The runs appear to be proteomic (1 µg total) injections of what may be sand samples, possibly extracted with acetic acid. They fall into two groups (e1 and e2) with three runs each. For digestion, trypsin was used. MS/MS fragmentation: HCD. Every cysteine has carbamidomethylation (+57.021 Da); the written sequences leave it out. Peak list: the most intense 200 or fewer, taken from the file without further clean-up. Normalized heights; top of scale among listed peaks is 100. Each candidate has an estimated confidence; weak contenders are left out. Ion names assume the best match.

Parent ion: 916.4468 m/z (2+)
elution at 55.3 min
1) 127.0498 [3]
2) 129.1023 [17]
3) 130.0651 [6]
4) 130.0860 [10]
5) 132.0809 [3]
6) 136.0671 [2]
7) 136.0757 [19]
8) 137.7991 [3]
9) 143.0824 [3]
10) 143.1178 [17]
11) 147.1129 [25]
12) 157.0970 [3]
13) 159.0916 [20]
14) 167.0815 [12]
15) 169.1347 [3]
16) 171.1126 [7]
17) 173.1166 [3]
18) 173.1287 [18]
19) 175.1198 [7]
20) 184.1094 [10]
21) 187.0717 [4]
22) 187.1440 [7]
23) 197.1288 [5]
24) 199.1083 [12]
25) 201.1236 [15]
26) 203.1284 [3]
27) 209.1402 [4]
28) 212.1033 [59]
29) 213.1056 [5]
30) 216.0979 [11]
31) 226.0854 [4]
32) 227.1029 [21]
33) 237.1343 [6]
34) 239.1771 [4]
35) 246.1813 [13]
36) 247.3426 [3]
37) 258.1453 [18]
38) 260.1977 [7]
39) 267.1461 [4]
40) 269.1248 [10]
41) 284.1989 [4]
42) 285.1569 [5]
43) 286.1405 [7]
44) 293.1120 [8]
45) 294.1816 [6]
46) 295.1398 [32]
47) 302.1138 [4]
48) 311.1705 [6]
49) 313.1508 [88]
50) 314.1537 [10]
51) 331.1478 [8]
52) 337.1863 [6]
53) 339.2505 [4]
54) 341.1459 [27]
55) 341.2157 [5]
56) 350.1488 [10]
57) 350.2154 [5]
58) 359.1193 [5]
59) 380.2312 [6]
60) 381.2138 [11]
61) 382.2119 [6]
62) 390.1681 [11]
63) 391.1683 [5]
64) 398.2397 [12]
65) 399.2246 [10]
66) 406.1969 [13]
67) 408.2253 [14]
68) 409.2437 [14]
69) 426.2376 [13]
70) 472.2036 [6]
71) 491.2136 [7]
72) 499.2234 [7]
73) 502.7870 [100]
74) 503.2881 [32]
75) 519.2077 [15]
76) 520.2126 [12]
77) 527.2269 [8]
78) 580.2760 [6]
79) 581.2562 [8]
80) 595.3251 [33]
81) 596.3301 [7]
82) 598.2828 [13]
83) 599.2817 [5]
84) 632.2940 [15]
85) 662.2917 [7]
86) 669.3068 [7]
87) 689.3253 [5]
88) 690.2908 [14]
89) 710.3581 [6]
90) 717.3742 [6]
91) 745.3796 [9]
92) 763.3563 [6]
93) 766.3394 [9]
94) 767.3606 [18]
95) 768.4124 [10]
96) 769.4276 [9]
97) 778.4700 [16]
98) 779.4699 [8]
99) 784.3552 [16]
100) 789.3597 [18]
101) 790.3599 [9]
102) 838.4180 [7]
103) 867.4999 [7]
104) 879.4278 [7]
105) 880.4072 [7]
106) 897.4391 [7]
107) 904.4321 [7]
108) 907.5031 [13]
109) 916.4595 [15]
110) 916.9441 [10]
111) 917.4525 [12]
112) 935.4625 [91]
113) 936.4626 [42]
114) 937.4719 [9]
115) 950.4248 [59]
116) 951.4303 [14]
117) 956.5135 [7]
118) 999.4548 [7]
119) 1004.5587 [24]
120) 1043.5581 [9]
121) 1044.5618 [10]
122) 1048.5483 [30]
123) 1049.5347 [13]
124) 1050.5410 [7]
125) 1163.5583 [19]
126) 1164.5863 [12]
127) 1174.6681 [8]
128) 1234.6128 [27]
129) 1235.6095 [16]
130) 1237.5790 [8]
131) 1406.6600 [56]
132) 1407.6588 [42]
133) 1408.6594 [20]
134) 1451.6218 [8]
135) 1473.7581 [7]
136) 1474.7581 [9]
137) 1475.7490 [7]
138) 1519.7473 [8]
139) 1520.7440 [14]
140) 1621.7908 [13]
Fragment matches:
147.11: y1 +K
246.18: y2 +V
409.24: y3 +Y
595.33: y4 +W
710.36: y5 +D
838.42: y7 +AG
935.46: y8 +P
1048.55: y9 +L
1234.61: y11 +AD
1406.66: y13 +GD
1519.75: y14 +I
212.10: b2 +PN
313.15: b3 +T
426.24: b4 +I
598.28: b6 +GD
784.36: b8 +AD
897.44: b9 +L
1237.58: b13
129.10: y1-H2O
130.09: y1-NH3
295.14: b3-H2O
408.23: b4-H2O
580.28: b6-H2O
581.26: b6-NH3
766.34: b8-H2O
879.43: b9-H2O
880.41: b9-NH3
184.11: a2
285.16: a3
398.24: a4
143.12: internal-IG-CO
171.11: internal-IG
187.07: internal-DA
216.10: internal-NT
286.14: internal-IGD
302.11: internal-DW
341.15: internal-PAGD
350.15: internal-WY
359.12: internal-GDAD
527.23: internal-PAGDW
690.29: internal-PAGDWY
136.08: Y immonium
159.09: W immonium
213.11: b2 13C
314.15: b3 13C
596.33: y4 13C
599.28: b6 13C
936.46: y8 13C
937.47: y8 13C2
1235.61: y11 13C
1407.66: y13 13C
1408.66: y13 13C2
1520.74: y14 13C
First choice: PNTIGDADLPAGDWYVK [0.99]
Theoretical neutral mass: 1830.8788 Da
Precursor error: +0.1 ppm
Share of listed intensity explained: 52%
Backbone bonds with an ion: 12 of 16
Observed mass: 1830.879 Da
Order not fixed by the main ion series: P1-N2, G5-D6, A7-D8, A11-G12